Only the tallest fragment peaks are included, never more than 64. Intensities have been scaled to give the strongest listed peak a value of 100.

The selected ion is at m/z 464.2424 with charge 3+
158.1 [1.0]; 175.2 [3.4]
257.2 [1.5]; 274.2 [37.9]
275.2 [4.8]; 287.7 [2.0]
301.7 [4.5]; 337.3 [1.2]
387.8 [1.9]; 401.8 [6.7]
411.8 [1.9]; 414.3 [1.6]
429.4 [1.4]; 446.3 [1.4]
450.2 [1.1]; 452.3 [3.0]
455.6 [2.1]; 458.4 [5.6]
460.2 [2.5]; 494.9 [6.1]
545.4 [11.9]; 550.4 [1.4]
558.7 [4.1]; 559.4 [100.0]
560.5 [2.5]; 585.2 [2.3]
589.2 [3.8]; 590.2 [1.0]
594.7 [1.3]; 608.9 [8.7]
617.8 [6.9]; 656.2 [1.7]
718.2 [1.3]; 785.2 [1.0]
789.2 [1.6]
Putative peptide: [+229.1629]-RSEAEEGEVR
Certainty: 0.99
Runners-up: none found
Elemental formula: C53[13C]4H96N17[15N]O22
Precursor mass error: +0.2 ppm
Backbone bonds with an ion: 5 of 9
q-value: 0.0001
Protein match: Band 4.1-like protein 1 (Epb41l1, Q9Z2H5)
Location: 465-474
Organism: Mus musculus
Neutral mass: 1389.705 Da
Stretches of unproven order: R1-E3, A4-E5, G7-E8
Ions assigned: y1+ 175.2 | y2+ 274.2 | y4+ 460.2 | y5+ 589.2 | b3++ 301.7 | b5++ 401.8 | b8++ 559.4 | b9++ 608.9 | b3-NH3+ 585.2 | y5+ iso1 590.2

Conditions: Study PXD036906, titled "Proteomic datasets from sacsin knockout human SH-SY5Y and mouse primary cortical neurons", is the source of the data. The sample under study is from Mus musculus. The peptides result from digestion with trypsin. Fragmented by CID. Fragment masses are of low resolution, good to about 0.5 m/z.